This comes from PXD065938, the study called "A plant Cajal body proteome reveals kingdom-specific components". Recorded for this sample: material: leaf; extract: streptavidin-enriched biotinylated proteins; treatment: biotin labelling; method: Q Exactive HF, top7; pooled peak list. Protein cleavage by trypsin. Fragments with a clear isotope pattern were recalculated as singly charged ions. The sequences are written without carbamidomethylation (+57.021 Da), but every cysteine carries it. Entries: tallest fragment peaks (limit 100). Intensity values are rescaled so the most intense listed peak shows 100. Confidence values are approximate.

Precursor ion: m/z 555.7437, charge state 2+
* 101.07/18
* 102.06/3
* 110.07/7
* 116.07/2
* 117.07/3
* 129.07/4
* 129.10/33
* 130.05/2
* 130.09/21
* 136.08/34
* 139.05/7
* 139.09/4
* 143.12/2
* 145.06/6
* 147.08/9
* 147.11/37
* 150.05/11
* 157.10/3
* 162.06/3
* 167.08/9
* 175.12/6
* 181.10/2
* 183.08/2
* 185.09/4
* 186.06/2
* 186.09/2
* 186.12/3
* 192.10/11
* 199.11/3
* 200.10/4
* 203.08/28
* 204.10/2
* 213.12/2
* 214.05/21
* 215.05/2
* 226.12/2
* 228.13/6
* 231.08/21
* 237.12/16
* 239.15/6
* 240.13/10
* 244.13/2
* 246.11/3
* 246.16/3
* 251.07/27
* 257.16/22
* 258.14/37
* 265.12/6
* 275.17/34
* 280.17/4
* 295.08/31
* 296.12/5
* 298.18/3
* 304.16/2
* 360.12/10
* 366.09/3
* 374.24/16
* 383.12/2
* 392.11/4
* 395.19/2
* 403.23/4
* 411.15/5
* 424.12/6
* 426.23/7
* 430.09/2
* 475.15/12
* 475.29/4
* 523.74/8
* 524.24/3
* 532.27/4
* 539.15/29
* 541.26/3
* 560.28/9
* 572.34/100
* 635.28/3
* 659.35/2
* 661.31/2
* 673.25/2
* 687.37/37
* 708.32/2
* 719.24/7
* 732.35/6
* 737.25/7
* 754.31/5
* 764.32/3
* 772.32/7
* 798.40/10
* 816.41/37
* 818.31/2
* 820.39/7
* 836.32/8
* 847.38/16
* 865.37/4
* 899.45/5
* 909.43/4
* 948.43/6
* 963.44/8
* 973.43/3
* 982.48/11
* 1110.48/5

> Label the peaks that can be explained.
{"147.11": "y1", "275.17": "y2", "374.24": "y3", "475.29": "y4", "572.34": "y5", "687.37": "y6", "816.41": "y7", "963.44": "y8", "295.08": "b2", "424.12": "b3", "539.15": "b4", "737.25": "b6", "836.32": "b7", "129.10": "y1-H2O", "130.09": "y1-NH3", "257.16": "y2-H2O", "258.14": "y2-NH3", "798.40": "y7-H2O", "899.45": "y8-CH4SO", "231.08": "b2-CH4SO", "360.12": "b3-CH4SO", "475.15": "b4-CH4SO", "673.25": "b6-CH4SO", "719.24": "b6-H2O", "772.32": "b7-CH4SO", "818.31": "b7-H2O", "523.74": "p-CH4SO++", "1110.48": "p", "181.10": "int(PT-H2O)", "199.11": "int(PT)", "228.13": "int(VQ)", "280.17": "int(PTV-H2O)", "298.18": "int(PTV)", "392.11": "int(M(+15.99)ED)", "426.23": "int(PTVQ)", "101.07": "imm Q", "102.06": "imm E"}

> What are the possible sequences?
1. M(+15.99)M(+15.99)EDPTVQK	almost certain, 99%

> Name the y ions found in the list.
y1, y2, y3, y4, y5, y6, y7 and y8.

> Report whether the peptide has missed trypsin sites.
There are none.

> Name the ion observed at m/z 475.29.
The ion y4 gives the peak at m/z 475.29; it corresponds to the last 4 residues (TVQK), charge 1+.